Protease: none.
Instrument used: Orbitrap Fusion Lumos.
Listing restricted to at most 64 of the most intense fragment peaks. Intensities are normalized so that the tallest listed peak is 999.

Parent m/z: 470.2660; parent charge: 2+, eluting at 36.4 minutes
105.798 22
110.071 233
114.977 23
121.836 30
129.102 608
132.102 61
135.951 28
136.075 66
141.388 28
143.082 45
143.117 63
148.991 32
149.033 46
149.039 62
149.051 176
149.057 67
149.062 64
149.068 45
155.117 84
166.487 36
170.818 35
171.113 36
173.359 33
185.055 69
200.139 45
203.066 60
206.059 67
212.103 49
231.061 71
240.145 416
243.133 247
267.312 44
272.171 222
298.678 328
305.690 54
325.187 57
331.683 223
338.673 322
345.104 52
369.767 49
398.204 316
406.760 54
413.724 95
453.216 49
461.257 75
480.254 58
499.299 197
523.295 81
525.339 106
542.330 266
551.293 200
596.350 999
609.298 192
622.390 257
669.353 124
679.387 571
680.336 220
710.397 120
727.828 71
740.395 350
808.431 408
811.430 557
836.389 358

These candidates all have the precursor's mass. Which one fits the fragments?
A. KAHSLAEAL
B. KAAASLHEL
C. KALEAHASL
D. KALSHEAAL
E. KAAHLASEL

B, that is, KAAASLHEL.

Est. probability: 0.99
Labelled peaks: imm(H) = 110.071; y1 = 132.102; b2 = 200.139; y2-H2O = 243.133; b4-NH3 = 325.187; b7-NH3^2 = 331.683; y3 = 398.204; p-H2O^2 = 461.257; b6 = 542.330; y6 = 669.353; b7 = 679.387; y7 = 740.395; b8 = 808.431; y8 = 811.430